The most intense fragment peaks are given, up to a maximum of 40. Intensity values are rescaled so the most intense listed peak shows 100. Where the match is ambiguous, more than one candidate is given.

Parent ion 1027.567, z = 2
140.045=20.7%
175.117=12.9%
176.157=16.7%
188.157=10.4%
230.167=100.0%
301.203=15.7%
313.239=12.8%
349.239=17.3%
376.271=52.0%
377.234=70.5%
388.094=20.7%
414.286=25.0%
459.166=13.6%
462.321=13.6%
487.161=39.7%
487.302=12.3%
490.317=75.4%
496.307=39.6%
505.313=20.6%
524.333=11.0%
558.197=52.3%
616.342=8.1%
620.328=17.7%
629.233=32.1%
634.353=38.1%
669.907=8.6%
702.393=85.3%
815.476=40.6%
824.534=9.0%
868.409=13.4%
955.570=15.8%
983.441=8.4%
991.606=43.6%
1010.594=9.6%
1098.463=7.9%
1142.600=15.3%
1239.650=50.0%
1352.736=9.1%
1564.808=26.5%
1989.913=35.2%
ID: [TMT6plex]-FLPDLPC[Trioxidation]K[TMT6plex]EEK[TMT6plex], 0.90
Monoisotopic mass: 2053.1374 Da; Share of listed intensity explained: 62%; Precursor neutral mass: 2053.119 Da; Residues whose order the peaks leave open: P3-D4
Marked peaks:
y1 376.271
y2 505.313
y3 634.353
y4 991.606
y5 1142.600
y6 1239.650
y6++ 620.328
y7 1352.736
y9 1564.808
b1 377.234
b2 490.317
b4 702.393
b5 815.476
y2-H2O 487.302
y3-H2O 616.342
a1 349.239
a2 462.321
cleaved tag 230.167

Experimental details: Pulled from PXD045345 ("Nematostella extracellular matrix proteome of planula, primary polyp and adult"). The sample under study is from Nematostella vectensis. The sample: material: decellularized mesoglea (extracellular matrix). Digestion of the proteins employed trypsin. The peptides were measured on Q Exactive.